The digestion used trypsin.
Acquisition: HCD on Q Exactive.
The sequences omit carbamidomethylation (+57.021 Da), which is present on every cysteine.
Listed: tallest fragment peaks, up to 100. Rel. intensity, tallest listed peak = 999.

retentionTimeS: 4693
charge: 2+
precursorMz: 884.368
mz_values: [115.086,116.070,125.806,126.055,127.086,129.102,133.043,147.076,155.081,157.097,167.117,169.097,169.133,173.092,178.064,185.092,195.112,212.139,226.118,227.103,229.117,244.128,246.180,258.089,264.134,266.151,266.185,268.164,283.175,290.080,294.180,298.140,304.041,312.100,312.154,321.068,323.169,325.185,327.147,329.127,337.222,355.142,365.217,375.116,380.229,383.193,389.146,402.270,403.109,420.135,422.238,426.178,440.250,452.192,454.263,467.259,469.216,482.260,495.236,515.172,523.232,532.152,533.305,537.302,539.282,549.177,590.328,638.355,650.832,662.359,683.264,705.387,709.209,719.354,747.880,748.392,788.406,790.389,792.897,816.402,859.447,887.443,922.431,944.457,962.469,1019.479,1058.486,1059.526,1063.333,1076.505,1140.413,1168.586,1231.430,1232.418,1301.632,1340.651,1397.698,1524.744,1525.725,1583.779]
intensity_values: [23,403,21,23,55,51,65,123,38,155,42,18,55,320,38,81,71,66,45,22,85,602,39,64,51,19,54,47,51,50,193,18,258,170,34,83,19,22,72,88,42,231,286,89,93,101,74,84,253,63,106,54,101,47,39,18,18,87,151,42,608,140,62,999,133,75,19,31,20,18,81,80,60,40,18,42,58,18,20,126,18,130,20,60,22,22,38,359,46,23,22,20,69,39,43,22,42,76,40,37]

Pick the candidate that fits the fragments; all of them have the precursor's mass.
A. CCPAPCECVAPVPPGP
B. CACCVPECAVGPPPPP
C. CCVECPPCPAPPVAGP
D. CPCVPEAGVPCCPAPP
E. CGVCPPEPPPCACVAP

CCVECPPCPAPPVAGP, choice C. A count of matched b and y ions gives 3 for A, 1 for B, 14 for C, 2 for D and 1 for E.

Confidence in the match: confident, 99%
Peak assignments: 116.070 [y1], 133.043 [a1], 155.081 [y2-H2O], 173.092 [y2], 226.118 [y3-H2O], 244.128 [y3], 266.151 [int(PAP)], 268.164 [int(PVA)], 294.180 [int(PPV)], 321.068 [b2], 325.185 [y4-H2O], 329.127 [int(CPA)], 355.142 [int(CPP)], 365.217 [int(APPV)], 389.146 [int(CVE)], 420.135 [b3], 422.238 [int(PPVAG)], 426.178 [int(PCPA)], 440.250 [y5], 452.192 [int(PPCP)], 515.172 [int(CPPC)], 523.232 [int(PPCPA)], 533.305 [int(PAPPVA)], 537.302 [y6], 549.177 [b4], 705.387 [y8], 709.209 [b5], 962.469 [y10], 1059.526 [y11], 1063.333 [b8], 1231.430 [b10]